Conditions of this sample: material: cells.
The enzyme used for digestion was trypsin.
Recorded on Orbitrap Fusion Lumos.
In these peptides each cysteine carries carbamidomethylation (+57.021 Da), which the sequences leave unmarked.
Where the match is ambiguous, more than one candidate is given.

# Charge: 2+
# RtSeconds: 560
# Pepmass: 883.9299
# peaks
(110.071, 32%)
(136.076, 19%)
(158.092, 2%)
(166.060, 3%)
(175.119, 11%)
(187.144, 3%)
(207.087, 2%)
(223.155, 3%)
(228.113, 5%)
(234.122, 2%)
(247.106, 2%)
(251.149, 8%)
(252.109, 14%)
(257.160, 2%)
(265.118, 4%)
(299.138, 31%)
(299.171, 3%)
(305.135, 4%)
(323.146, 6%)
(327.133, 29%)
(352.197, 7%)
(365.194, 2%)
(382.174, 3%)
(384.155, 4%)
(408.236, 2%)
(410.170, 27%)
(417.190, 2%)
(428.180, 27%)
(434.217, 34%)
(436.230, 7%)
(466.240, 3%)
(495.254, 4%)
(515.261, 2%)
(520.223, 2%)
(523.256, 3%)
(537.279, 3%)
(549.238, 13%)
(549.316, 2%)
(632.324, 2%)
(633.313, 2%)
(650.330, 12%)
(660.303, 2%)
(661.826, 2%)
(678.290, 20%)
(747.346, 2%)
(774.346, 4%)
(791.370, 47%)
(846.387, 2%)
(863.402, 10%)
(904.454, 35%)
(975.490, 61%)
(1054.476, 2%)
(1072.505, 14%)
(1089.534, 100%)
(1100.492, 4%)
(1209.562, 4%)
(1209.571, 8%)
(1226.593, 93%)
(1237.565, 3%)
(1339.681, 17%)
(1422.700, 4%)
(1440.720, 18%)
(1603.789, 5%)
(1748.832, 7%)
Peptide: YYTLHNAIIEDCVR
Reliability: almost certain, 99%
Mass error: -0.3 ppm | Explained intensity: 89% | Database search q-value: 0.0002 | Measured neutral mass: 1765.845 Da
Assigned peaks: {"y1+": 175.119, "y3+": 434.217, "y4+": 549.238, "y5+": 678.290, "y6+": 791.370, "y7+": 904.454, "y8+": 975.490, "y9+": 1089.534, "y10+": 1226.593, "y11+": 1339.681, "y12+": 1440.720, "y13+": 1603.789, "b2+": 327.133, "b3+": 428.180, "b7+": 863.402, "b12++": 747.346, "y1-NH3+": 158.092, "y2-NH3+": 257.160, "y3-NH3+": 417.190, "y9-NH3+": 1072.505, "y10-NH3+": 1209.571, "y11-NH3++": 661.826, "b3-H2O+": 410.170, "b4-H2O+": 523.256, "a2+": 299.138, "int. LH-CO": 223.155, "int. YT-H2O": 247.106, "int. LH": 251.149, "int. HN": 252.109, "int. YT": 265.118, "int. NAI": 299.171, "int. HNA": 323.146, "int. TLH": 352.197, "int. LHN": 365.194, "int. LHNA": 436.230, "int. TLHN": 466.240, "int. YTLH": 515.261, "immonium H": 110.071, "immonium Y": 136.076}